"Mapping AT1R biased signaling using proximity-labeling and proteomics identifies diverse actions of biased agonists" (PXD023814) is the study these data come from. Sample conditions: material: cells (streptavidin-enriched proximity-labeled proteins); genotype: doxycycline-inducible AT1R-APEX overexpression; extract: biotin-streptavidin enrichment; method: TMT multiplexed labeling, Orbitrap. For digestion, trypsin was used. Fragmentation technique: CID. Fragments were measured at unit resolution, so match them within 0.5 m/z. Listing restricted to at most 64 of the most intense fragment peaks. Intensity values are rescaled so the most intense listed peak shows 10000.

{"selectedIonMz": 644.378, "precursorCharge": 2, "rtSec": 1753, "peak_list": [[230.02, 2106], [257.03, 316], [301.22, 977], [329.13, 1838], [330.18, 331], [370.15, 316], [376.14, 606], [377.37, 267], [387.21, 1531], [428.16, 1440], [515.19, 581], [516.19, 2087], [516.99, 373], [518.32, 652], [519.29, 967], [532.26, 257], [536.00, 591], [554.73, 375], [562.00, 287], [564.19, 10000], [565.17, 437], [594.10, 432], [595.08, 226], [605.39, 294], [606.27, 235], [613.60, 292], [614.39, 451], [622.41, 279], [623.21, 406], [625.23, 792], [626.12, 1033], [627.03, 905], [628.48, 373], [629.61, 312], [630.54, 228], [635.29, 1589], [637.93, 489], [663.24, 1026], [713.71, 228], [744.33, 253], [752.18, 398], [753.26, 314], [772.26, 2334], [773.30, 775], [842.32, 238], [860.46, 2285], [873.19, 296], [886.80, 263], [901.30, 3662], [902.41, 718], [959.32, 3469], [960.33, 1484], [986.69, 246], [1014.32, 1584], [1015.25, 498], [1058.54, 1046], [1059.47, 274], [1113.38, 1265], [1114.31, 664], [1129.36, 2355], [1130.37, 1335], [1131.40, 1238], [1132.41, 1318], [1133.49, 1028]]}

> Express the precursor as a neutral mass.
Using (m/z − 1.00728) × 2, the mass is 1286.741 Da.

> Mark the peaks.
ion	m/z
b6	901.30
y8	959.32
b5	772.26
y7	860.46
y4	516.19
b1	329.13
precursor-H2O²⁺	635.29
b7	1014.32
y3 or y6²⁺	387.21
y8 M+1	960.33
b2	428.16
b8	1113.38
a1	301.22
b4-H2O	625.23
b6 M+1	902.41
b8 M+1	1114.31
b3	515.19
b7 M+1	1015.25
y4 M+1	516.99
y2-NH3	257.03
y3-NH3	370.15
a5	744.33
y7-H2O	842.32

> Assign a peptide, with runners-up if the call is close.
(tmt)-VVSQEEIVR, confident, 99%

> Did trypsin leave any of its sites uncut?
There are none.

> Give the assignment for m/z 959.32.
The peak at m/z 959.32 comes from y8, that is, the last 8 residues (VSQEEIVR), charge 1+.

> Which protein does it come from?
ATP-dependent translocase ABCB1 (ABCB1, P08183), residues 1139 to 1147.

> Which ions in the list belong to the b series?
b1, b2, b3, b5, b6, b7 and b8.